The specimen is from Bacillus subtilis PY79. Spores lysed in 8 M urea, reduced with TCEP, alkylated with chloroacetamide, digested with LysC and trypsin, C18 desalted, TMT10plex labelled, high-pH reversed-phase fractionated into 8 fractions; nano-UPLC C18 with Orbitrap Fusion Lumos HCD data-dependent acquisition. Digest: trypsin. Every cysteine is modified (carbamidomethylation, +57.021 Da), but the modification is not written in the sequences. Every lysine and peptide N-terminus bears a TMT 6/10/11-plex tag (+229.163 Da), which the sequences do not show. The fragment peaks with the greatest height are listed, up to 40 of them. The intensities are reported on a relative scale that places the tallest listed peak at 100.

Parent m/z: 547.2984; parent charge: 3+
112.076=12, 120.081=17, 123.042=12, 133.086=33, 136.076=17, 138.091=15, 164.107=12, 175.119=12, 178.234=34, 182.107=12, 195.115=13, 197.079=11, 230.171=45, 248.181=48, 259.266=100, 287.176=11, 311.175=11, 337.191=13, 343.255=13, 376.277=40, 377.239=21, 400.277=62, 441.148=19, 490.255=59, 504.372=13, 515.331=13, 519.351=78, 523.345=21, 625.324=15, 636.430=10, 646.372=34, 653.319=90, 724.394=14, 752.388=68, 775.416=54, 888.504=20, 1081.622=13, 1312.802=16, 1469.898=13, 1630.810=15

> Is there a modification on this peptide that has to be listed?
The answer is no.

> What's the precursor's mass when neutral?
Computed: 1638.873 Da. Method: (m/z − 1.00728) × 3.

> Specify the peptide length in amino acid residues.
Number of residues: 11.

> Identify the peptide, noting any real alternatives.
MEYVIEMLNIR
Conf.: near certain

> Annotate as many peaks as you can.
immonium Y at 136.076 | y(1) at 175.119 | intact tag at 230.171 | b(2) at 490.255 | y(4) at 515.331 | a(3) at 625.324 | y(5) at 646.372 | b(3) at 653.319 | a(4) at 724.394 | b(4) at 752.388 | y(6) at 775.416 | y(7) at 888.504

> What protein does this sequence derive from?
Guanosine import ATP-binding protein NupO (nupO, O05253), residues 1 to 11.

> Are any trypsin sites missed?
There are none.